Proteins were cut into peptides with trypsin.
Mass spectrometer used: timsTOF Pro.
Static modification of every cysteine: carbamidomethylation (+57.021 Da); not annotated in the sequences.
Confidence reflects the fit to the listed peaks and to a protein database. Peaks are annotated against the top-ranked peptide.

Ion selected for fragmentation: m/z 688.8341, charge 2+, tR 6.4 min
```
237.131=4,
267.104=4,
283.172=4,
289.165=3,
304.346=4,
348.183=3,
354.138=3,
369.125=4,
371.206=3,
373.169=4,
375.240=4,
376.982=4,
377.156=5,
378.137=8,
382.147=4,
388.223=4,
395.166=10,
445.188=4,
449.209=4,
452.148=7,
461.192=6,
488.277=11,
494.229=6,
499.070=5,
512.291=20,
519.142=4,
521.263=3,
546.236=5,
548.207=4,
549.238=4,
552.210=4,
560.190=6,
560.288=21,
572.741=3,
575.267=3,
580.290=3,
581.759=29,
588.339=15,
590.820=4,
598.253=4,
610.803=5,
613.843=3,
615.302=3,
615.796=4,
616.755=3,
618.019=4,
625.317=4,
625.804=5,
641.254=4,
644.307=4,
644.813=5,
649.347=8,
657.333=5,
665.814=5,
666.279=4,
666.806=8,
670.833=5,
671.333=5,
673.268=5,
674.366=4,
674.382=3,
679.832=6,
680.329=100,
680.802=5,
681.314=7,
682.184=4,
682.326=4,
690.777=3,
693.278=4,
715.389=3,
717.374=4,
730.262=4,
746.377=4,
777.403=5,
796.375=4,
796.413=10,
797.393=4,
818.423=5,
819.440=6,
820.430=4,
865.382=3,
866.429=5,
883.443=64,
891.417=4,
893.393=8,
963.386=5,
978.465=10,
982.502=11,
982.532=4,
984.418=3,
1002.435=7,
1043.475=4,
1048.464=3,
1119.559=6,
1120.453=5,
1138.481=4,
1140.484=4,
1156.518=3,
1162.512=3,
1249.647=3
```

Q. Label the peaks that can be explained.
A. 237.13 = int HV, 267.10 = int EH, 375.24 = y3, 377.16 = b3-H2O, 378.14 = b3-NH3, 395.17 = b3, 494.23 = b4, 512.29 = y4, 560.29 = y9 2+, 615.80 = y10-H2O 2+, 649.35 = y5, 679.83 = parent-H2O 2+, 680.33 = parent-NH3 2+, 796.41 = y6, 865.38 = b7, 866.43 = y7-NH3, 883.44 = y7, 982.53 = y8, 984.42 = b8-H2O, 1002.44 = b8, 1119.56 = y9

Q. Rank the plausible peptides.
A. QEHVSFHHSIR
How sure: 99%
Lower-ranked matches: n/a

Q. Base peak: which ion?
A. m/z 680.329 is parent-NH3 2+: the whole peptide after loss of ammonia.

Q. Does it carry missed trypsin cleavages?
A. None.

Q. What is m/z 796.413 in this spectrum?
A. The peak at m/z 796.413 is y6: the last 6 residues (FHHSIR), charge 1+.